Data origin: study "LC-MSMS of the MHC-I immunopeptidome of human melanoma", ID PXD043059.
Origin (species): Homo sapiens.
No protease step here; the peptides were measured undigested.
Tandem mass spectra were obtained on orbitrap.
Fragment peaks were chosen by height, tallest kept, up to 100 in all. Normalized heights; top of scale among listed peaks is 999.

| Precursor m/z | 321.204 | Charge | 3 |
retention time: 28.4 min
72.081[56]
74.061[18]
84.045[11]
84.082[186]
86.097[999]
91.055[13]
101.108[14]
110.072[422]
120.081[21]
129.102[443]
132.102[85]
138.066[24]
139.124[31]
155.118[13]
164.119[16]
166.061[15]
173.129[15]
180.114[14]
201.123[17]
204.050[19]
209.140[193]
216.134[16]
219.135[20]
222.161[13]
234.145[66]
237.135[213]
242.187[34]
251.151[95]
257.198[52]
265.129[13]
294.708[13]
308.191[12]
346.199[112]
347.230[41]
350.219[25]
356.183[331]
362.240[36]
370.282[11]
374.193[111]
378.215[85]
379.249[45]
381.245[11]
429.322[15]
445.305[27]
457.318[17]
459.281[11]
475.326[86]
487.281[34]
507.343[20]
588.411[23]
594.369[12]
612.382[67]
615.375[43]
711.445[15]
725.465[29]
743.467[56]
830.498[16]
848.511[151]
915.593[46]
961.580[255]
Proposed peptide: HVHLKKSL
Confidence: almost certain, 99%
Modifications: none | Intensity explained: 70% | Backbone bonds with an ion: 6 of 7 | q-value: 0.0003 | From protein: Tyrosine-protein kinase BAZ1B (BAZ1B, Q9UIG0) | Location: 339-346 | Species: Homo sapiens | Order not fixed by the main ion series: H1-V2
Ions assigned:
m/z 72.081: Imm-V
m/z 84.082: Imm-K-NH3
m/z 86.097: Imm-L/I
m/z 101.108: Imm-K
m/z 110.072: Imm-H
m/z 132.102: y1
m/z 201.123: y2-H2O
m/z 209.140: a2
m/z 216.134: internal KS
m/z 219.135: y2
m/z 237.135: b2
m/z 242.187: internal LK
m/z 251.151: internal HL
m/z 257.198: internal KK
m/z 294.708: y5²⁺
m/z 308.191: b5²⁺
m/z 346.199: a3
m/z 347.230: y3
m/z 350.219: internal VHL
m/z 356.183: b3-H2O
m/z 370.282: internal LKK
m/z 374.193: b3
m/z 379.249: internal HLK
m/z 457.318: y4-H2O
m/z 459.281: a4
m/z 475.326: y4
m/z 487.281: b4
m/z 507.343: internal HLKK
m/z 588.411: y5
m/z 615.375: b5
m/z 725.465: y6
m/z 743.467: b6
m/z 830.498: b7